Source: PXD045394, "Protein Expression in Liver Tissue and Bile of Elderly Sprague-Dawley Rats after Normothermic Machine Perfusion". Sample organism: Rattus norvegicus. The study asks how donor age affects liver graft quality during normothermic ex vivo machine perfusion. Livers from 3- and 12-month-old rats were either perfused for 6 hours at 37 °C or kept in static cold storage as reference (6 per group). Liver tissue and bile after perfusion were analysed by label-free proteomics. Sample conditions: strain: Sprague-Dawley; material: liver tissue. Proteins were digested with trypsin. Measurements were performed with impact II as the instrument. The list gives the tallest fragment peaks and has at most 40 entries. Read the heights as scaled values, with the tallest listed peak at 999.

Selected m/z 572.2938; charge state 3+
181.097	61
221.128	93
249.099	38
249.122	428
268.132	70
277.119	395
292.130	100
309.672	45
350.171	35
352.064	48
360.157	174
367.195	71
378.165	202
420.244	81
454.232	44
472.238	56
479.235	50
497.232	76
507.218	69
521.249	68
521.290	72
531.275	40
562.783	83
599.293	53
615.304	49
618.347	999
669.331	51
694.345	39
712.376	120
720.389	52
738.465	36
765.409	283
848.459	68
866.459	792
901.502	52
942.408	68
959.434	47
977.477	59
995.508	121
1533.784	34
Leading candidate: YQSLAYNHVLEIHK (weak, 60%); else other (weak, 40%)
Fragment annotation: b2+ at 292.130, y12++ at 712.376, y6+ at 738.465, b8-H2O+ at 959.434
Probably co-isolated: FETFPTSVSK [z=2] - b2+ at 277.119, b3+ at 378.165, y4+ at 420.244, y5+ at 521.290, y6+ at 618.347, y7+ at 765.409, y8+ at 866.459, y9+ at 995.508